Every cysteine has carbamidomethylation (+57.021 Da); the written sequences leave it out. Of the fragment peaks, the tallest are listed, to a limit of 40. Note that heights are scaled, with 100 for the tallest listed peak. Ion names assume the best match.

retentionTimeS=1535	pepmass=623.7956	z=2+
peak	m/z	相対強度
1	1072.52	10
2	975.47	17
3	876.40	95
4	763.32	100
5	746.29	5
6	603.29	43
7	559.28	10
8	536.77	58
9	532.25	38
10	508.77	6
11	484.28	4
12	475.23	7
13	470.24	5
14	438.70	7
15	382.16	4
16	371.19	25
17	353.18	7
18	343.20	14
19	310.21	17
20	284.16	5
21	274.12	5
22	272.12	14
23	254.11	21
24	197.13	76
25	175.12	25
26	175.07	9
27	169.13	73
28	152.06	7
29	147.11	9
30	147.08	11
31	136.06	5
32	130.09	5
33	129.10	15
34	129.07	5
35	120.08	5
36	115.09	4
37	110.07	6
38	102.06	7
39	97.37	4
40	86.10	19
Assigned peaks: 86.10 (L/I immonium), 129.07 (AG internal), 147.08 (a2+), 169.13 (PV-CO internal), 175.07 (b2+), 175.12 (y1+), 197.13 (PV internal), 254.11 (b3-H2O+), 272.12 (b3+), 274.12 (IC internal), 284.16 (SPV internal), 310.21 (PVI internal), 343.20 (a4+), 353.18 (b4-H2O+), 371.19 (b4+), 382.16 (y7++), 438.70 (y8++), 470.24 (PVIC internal), 475.23 (y4+), 484.28 (b5+), 532.25 (y5+), 536.77 (y10++), 603.29 (y6+), 746.29 (y7-NH3+), 763.32 (y7+), 876.40 (y8+), 975.47 (y9+), 1072.52 (y10+)
Assignment: SSPVICAGGQDR, 99%
PTMs: only the fixed ones
Monoisotopic mass: 1245.5772 Da
Error: -0.4 ppm
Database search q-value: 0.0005
Source protein: Poly(rC)-binding protein 1 (PCBP1, Q15365)
Residues: 189-200
Observed mass: 1245.577 Da
Residues whose order the peaks leave open: G9-D11

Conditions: The sample analysed here came from Homo sapiens. Experimental condition: treatment: vehicle (DMSO); time: 7 h; method: label-free. Proteolysis was carried out with trypsin. The peptide ions were fragmented by HCD.